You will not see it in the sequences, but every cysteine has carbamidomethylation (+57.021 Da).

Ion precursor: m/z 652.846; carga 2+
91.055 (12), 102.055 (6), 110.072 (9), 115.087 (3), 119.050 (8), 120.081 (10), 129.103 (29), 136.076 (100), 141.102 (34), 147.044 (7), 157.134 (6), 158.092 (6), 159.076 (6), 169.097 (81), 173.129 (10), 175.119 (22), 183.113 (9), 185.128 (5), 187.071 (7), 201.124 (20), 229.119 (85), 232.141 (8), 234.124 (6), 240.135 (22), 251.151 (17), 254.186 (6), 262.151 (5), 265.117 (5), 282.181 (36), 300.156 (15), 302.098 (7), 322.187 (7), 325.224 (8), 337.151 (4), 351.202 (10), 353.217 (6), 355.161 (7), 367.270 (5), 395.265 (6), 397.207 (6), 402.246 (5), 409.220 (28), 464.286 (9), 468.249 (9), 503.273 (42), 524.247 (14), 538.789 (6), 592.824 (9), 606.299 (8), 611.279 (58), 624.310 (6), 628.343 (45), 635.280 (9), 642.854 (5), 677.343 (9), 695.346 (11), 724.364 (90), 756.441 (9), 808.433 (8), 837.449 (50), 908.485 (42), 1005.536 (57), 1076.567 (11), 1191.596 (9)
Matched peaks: 175.119 = y1, 262.151 = y2, 409.220 = y3, 524.247 = y4, 611.279 = y5, 724.364 = y6, 837.449 = y7, 908.485 = y8, 1005.536 = y9, 503.273 = y9++, 1076.567 = y10, 538.789 = y10++, 1191.596 = y11, 229.119 = b2, 300.156 = b3, 397.207 = b4, 468.249 = b5, 158.092 = y1-NH3, 201.124 = a2, 141.102 = int AP-CO, 157.134 = int AI-CO, 159.076 = int DA-CO, 169.097 = int AP, 185.128 = int AI, 187.071 = int DA, 240.135 = int APA, 282.181 = int PAI, 353.217 = int APAI, 355.161 = int DAPA, 395.265 = int PAIL, 120.081 = imm F
Possible identities:
1) LDAPAILSDFSR [99%]
Mods: none | Formula: C58H93N15O19 | Calculated monoisotopic mass: 1303.6772 Da | Share of listed intensity explained: 66% | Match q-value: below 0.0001 | Neutral mass: 1303.677 Da | Residues whose order the peaks leave open: none

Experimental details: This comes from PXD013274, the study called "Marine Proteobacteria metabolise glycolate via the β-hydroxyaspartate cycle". The sample was sourced from Paracoccus denitrificans PD1222. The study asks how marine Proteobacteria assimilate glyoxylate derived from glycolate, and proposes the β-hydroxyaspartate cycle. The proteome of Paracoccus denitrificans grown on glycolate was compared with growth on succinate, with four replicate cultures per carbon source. Recorded for this sample: strain: PD1222; material: cells; time: mid-exponential phase; extract: SDS lysate, tryptic peptides (SP3). Proteins were cut into peptides with trypsin. The measurements were made on Q Exactive.